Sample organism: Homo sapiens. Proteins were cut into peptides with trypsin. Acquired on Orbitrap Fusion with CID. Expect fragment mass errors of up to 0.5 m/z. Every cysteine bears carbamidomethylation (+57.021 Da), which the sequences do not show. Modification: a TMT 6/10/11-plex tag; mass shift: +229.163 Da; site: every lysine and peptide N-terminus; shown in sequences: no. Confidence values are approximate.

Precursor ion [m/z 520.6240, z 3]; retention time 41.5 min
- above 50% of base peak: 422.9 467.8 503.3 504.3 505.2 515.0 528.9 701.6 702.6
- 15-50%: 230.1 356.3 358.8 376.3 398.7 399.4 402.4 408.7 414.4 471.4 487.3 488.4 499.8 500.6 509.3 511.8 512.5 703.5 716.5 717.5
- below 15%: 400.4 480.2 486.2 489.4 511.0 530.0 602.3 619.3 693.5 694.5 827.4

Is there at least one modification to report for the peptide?
No reportable modification.

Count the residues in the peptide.
It contains 9 residues.

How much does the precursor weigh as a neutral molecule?
From (m/z − 1.00728) × 3 we get 1558.850 Da.

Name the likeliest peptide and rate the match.
1) RESQNPDQK (almost certain, 99%)

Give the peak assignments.
y4 2+ (358.8); y1 (376.3); b5 2+ (422.9); b6 2+ (471.4); y6 2+ (480.2); y2-H2O (486.2); a2 or y2-NH3 (487.3); y2 (504.3); b7 2+ (528.9); b3 (602.3); y3 (619.3); y4 (716.5); y4 M+1 (717.5)

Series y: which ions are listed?
y1, y2, y3, y4 and y6.

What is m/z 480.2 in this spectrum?
Ion: y6 2+. m/z: 480.2. Corresponds to the last 6 residues (QNPDQK), charge 2+.

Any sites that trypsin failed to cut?
Cleavage was missed after R1, for a total of 1.

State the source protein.
MAX gene-associated protein (MGA, Q8IWI9), residues 1970 to 1978.